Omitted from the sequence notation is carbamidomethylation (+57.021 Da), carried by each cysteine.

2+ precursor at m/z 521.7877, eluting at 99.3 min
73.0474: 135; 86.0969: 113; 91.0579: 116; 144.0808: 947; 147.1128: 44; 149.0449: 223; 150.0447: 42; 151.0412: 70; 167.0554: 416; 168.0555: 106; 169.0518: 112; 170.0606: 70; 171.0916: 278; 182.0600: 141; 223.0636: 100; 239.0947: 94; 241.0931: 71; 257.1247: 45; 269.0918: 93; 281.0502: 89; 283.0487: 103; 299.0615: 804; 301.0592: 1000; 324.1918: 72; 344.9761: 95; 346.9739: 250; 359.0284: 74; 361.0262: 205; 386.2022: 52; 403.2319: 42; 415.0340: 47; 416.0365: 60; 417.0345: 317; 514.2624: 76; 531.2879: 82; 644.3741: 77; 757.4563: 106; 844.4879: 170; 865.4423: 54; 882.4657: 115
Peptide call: NGVQLQQQK
Confidence: 0.90
Modifications: none; Chemical formula: C43H75N15O15; Theoretical neutral mass: 1041.5567 Da; Precursor error: +4.0 ppm; Backbone bonds with an ion: 4 of 8; Protein match: Syncoilin (SYNC, Q9H7C4); Taxon: Homo sapiens; Precursor neutral mass: 1041.561 Da; Order taken from the database: N1-Q4
Assignments: 86.0969 (Imm-L/I), 147.1128 (y1), 386.2022 (y3-17), 403.2319 (y3), 514.2624 (y4-17), 531.2879 (y4), 644.3741 (y5)

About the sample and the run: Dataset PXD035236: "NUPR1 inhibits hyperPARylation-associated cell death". The sample was taken from Homo sapiens. Sample conditions: strain: MiaPaCa-2; material: cell lysate immunoprecipitate; genotype: GFP-NUPR1 overexpression; treatment: control (complete DMEM); time: 24 h; extract: anti-GFP immunoprecipitation (GFP-Trap). Protease used: trypsin. Acquisition: HCD on Q Exactive Plus.